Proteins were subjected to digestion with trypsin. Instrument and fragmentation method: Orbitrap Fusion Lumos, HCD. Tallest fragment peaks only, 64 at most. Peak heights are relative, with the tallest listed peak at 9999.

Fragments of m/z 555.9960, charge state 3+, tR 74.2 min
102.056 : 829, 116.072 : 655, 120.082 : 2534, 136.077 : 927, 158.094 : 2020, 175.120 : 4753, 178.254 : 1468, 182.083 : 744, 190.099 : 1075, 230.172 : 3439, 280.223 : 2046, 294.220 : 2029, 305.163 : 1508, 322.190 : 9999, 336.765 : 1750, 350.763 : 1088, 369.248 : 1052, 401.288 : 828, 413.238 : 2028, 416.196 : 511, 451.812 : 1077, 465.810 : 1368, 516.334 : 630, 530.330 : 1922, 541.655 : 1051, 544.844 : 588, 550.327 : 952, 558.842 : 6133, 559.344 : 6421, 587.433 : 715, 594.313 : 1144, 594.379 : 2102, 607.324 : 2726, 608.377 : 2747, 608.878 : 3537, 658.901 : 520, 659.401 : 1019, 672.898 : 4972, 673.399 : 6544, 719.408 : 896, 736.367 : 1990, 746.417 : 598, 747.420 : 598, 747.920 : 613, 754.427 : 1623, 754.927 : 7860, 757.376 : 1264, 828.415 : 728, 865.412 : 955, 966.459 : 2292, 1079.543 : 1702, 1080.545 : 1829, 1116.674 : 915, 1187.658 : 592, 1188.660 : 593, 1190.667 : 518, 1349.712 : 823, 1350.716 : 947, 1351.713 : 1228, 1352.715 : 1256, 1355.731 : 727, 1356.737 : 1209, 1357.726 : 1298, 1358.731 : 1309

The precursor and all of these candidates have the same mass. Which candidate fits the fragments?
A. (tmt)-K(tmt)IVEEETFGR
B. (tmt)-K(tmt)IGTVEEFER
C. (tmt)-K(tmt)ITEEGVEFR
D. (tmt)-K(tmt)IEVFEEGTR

C, sequence (tmt)-K(tmt)ITEEGVEFR. Matched b and y ion counts: 7 for A, 8 for B, 17 for C and 7 for D.

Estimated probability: 99%
Explained peaks:
102.056 → E immonium
120.082 → F immonium
158.094 → y1-NH3
175.120 → y1
230.172 → tag ion
294.220 → b1++
305.163 → y2-NH3
322.190 → y2
350.763 → b2++
401.288 → b3++
465.810 → b4++
530.330 → b5++
550.327 → b6-NH3++
558.842 → b6++
559.344 → b6++ iso1
587.433 → b1
607.324 → y5
608.377 → b7++
608.878 → b7++ iso1
672.898 → b8++
673.399 → b8++ iso1
736.367 → y6
865.412 → y7
966.459 → y8
1079.543 → y9
1080.545 → y9 iso1
1116.674 → b6